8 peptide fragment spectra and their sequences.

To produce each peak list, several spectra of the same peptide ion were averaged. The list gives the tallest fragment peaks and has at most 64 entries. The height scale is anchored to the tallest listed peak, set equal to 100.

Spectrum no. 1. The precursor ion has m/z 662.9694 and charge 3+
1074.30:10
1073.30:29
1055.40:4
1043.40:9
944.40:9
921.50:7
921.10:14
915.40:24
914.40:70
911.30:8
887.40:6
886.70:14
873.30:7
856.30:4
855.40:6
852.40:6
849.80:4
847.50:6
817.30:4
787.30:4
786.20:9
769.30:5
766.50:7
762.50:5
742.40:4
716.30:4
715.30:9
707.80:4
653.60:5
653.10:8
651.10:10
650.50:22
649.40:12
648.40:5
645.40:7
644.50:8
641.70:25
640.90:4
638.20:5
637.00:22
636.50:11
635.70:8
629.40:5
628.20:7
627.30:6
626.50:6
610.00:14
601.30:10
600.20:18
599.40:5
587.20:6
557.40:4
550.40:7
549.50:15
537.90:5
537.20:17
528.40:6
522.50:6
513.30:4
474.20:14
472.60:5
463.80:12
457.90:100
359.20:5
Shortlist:
* LIQNMDASAEPC[Carbamidomethyl]TDFFK	90%
PTMs: carbamidomethylation on C12
From protein: Neprilysin (Mme, P07861)
Residues: 69-85
Protein's organism: Rattus norvegicus
Identified fragments: y7++ (457.90) | b9-H2O++ (463.80) | b10++ (537.20) | b5 (600.20) | y11++ (637.00) | b6 (715.30) | b7-NH3 (769.30) | b7 (786.20) | b7 13C (787.30) | y6 (817.30) | b8-H2O (855.40) | b8 (873.30) | y7 (914.40) | y7 13C (915.40) | b16++ (921.10) | b9 (944.40) | y8 (1043.40) | b10-H2O (1055.40) | b10 (1073.30) | b10 13C (1074.30)

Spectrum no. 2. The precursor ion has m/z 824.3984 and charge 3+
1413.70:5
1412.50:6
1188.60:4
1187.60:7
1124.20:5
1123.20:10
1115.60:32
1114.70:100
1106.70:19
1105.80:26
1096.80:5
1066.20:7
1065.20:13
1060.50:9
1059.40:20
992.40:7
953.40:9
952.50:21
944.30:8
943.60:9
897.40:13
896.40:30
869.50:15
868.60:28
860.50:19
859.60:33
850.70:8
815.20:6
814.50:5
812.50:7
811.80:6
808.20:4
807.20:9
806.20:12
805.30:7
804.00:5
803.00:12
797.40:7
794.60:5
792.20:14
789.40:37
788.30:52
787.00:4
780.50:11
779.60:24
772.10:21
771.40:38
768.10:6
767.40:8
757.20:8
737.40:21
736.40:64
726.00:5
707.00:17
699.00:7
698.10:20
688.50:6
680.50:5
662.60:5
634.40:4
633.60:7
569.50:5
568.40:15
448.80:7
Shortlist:
* LLDGDRGPNTGGMGAYC[Carbamidomethyl]PAPQVPK	90%
PTMs: carbamidomethylation on C17
Identified fragments: y8++ (448.80) | y5 (568.40) | y5 13C (569.50) | y13++ (688.50) | b15++ (707.00) | y7 (736.40) | y7 13C (737.40) | y15++ (767.40) | b16-H2O++ (779.60) | b16++ (788.30) | b17-H2O++ (859.60) | b17++ (868.60) | y8 (896.40) | y8 13C (897.40) | b19-H2O++ (943.60) | b19++ (952.50) | y9 (1059.40) | y9 13C (1060.50) | b21++ (1065.20) | b22++ (1114.70) | y22++ (1123.20) | y11 (1187.60) | y11 13C (1188.60) | b15 (1412.50) | b15 13C (1413.70)

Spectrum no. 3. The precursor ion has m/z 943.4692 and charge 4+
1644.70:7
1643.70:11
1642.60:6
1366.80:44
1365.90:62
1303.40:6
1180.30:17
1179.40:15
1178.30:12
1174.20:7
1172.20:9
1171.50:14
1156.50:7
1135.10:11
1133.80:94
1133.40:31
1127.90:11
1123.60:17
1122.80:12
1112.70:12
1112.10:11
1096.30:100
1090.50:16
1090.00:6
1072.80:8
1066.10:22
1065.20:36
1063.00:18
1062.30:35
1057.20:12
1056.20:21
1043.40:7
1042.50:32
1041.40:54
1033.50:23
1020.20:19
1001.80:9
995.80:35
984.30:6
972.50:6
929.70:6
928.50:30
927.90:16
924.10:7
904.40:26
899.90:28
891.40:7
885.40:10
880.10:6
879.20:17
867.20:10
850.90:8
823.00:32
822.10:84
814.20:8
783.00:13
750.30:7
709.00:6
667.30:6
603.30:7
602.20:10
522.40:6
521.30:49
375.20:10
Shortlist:
* GTTIITSLSSVLHDSKEFPDPEIFDPGHFLDGNGK	99%
PTMs: none
From protein: Cytochrome P450 2C6 (Cyp2c6, P05178)
Residues: 384-418
Protein's organism: Rattus norvegicus
Identified fragments: y4 (375.20) | y10++ (521.30) | y13++ (709.00) | y7 (750.30) | y21+++ (783.00) | y15++ (822.10) | b17++ (885.40) | y17++ (927.90) | y27+++ (995.80) | y18++ (1001.80) | y28+++ (1033.50) | y10 (1041.40) | y10 13C (1042.50) | y29+++ (1062.30) | b20++ (1065.20) | y30+++ (1096.30) | y31+++ (1133.80) | y11 (1156.50) | y32+++ (1171.50) | b22++ (1178.30) | y12 (1303.40) | b25++ (1365.90) | y15 (1642.60) | y30++ (1643.70)

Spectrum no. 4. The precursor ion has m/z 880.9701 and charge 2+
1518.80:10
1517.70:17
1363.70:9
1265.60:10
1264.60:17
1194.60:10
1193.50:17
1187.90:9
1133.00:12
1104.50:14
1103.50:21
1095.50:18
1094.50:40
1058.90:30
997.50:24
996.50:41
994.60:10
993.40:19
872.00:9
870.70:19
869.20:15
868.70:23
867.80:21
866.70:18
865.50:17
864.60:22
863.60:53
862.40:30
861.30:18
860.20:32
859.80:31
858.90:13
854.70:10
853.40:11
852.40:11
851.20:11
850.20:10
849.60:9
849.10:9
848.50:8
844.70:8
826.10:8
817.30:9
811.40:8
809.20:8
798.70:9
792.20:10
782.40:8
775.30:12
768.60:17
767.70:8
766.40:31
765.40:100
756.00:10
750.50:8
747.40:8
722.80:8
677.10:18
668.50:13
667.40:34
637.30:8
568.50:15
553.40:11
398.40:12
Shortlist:
* LHFVAVTLDPDTAHPK	99%
PTMs: none
Identified fragments: b3 (398.40) | y5 (553.40) | b5 (568.50) | b6 (667.40) | b6 13C (668.50) | b7-H2O or b14-H2O++ (750.50) | y14++ (756.00) | y7 (765.40) | y7 13C (766.40) | b7 (768.60) | y8-H2O (862.40) | b8-H2O (863.60) | b8-H2O 13C (864.60) | parent-H2O++ (872.00) | y9 (993.40) | y9 13C (994.60) | b9 (996.50) | b9 13C (997.50) | y10 (1094.50) | y10 13C (1095.50) | y11 (1193.50) | y11 13C (1194.60) | y12 (1264.60) | y12 13C (1265.60) | y13 (1363.70) | b14 (1517.70) | b14 13C (1518.80)

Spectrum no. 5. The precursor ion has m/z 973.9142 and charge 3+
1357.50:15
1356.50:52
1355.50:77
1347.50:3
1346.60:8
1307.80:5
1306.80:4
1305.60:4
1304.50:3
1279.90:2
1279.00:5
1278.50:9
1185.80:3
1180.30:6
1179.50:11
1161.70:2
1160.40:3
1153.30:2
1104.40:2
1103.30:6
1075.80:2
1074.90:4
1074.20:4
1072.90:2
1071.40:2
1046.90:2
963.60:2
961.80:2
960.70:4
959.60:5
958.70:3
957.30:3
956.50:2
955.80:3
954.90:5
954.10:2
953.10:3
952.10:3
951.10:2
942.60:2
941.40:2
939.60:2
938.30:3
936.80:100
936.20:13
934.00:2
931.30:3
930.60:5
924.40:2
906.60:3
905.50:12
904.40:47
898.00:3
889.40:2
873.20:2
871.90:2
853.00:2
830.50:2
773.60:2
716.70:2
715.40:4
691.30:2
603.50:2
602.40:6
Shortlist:
* LPPGPTPLPIIGNLLQLNLKDIPASLSK	90%
PTMs: none
From protein: Cytochrome P450 2C23 (Cyp2c23, P24470)
Residues: 33-60
Protein's organism: Rattus norvegicus
Identified fragments: y6 (602.40) | y6 13C (603.50) | y7 (715.40) | b8 (773.60) | y27+++ (936.20) | y9 (958.70) | y20++ (1074.20) | b21++ (1103.30) | y22++ (1179.50) | y11 (1185.80) | y24++ or b25-H2O++ (1278.50) | y25++ (1306.80) | y26++ (1355.50)

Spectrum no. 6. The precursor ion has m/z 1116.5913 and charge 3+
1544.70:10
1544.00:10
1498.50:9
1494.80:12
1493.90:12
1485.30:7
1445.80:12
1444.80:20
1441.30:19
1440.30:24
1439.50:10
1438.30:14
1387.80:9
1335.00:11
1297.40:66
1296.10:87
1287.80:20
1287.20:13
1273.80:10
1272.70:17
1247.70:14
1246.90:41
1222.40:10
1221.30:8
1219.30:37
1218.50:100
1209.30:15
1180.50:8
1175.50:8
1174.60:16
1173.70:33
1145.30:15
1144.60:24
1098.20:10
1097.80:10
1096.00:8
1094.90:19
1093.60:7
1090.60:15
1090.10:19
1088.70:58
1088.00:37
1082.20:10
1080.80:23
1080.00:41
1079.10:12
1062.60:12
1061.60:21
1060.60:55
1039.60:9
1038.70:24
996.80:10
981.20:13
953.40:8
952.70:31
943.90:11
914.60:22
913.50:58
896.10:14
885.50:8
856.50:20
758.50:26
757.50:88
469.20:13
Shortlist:
* HTDDPDRNKDQLLELIGDVIFGVPSVIVSR	90%
PTMs: none
From protein: Carboxylesterase 1E (Ces1e, Q63108)
Residues: 404-433
Protein's organism: Rattus norvegicus
Identified fragments: b4 (469.20) | y7 (757.50) | y7 13C (758.50) | y8 (856.50) | b15++ (896.10) | y9 (913.50) | y9 13C (914.60) | b16++ (952.70) | b17++ (981.20) | b27+++ (996.80) | b18++ (1038.70) | y10 (1060.60) | y10 13C (1061.60) | b19-H2O++ (1079.10) | b19++ (1088.00) | b20++ (1144.60) | y11 (1173.70) | y11 13C (1174.60) | b21-H2O++ (1209.30) | b21++ (1218.50) | b22++ (1246.90) | y12 (1272.70) | y12 13C (1273.80) | b23-H2O++ (1287.20) | b23++ (1296.10) | y13 (1387.80) | y26++ (1440.30) | y14 (1444.80) | y14 13C (1445.80) | b27-H2O++ (1485.30) | b28++ (1544.00)

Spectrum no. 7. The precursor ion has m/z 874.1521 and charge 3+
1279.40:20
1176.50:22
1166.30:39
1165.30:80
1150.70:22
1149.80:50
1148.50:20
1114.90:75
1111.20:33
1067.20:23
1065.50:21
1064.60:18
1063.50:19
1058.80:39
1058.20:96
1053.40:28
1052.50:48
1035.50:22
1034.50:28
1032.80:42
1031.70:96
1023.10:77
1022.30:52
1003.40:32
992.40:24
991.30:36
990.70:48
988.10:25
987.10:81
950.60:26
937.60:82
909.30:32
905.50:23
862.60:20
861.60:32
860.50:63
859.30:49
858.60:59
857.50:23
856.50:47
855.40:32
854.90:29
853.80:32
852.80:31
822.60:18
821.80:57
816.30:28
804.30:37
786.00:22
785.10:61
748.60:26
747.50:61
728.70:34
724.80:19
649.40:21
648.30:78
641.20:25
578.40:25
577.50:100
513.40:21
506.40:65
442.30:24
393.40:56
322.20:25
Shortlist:
* LLVDAEYTFINPALSLLVAALAM[Oxidation]R	99%
PTMs: oxidation on M23
From protein: Hydroxyproline dehydrogenase (Prodh2, Q2V057)
Residues: 235-258
Protein's organism: Rattus norvegicus
Identified fragments: y2 (322.20) | y3 (393.40) | y4 (506.40) | y5 (577.50) | y5 13C (578.40) | b6 (641.20) | y6 (648.30) | y6 13C (649.40) | b13++ (724.80) | y14++ (728.70) | y7 (747.50) | y7 13C (748.60) | y15++ (785.10) | b7 (804.30) | y16++ (858.60) | y8 (860.50) | y8 13C (861.60) | b8 (905.50) | y17++ (909.30) | b17++ (937.60) | b18++ (987.10) | y18++ (990.70) | b9-H2O (1034.50) | b9-H2O 13C (1035.50) | b9 (1052.50) | b9 13C (1053.40) | b20++ (1058.20) | b21++ (1114.90) | y21++ (1148.50)

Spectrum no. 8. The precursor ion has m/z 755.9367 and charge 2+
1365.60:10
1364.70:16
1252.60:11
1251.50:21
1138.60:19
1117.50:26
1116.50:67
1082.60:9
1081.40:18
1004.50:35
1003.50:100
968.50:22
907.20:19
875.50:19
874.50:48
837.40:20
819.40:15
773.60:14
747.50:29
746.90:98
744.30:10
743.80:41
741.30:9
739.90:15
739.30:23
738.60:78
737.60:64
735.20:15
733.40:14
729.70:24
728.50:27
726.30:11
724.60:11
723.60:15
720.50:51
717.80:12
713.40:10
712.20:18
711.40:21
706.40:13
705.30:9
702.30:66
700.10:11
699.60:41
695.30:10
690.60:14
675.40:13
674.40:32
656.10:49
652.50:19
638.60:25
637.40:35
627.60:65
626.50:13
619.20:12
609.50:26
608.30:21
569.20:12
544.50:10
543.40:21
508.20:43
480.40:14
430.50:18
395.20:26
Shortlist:
* LSGHLETVMLGLLK	99%
PTMs: none
From protein: Annexin A2 (Anxa2, Q07936)
Residues: 91-104
Protein's organism: Rattus norvegicus
Identified fragments: b4 (395.20) | y4 (430.50) | a5 (480.40) | b5 (508.20) | y5 (543.40) | b6-H2O (619.20) | y11++ (627.60) | b6 (637.40) | y12++ (656.10) | y6 (674.40) | y6 13C (675.40) | y13++ (699.60) | b7 (738.60) | parent-H2O++ (746.90) | y7 (773.60) | b8-H2O (819.40) | b8 (837.40) | y8 (874.50) | y8 13C (875.50) | b9 (968.50) | y9 (1003.50) | y9 13C (1004.50) | b10 (1081.40) | b10 13C (1082.60) | y10 (1116.50) | y10 13C (1117.50) | b11 (1138.60) | b12 (1251.50) | b12 13C (1252.60) | b13 (1364.70) | b13 13C (1365.60)

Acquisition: Derived from Rattus norvegicus. Fragmented using CID. MS2 resolution: low (0.5 m/z tolerance).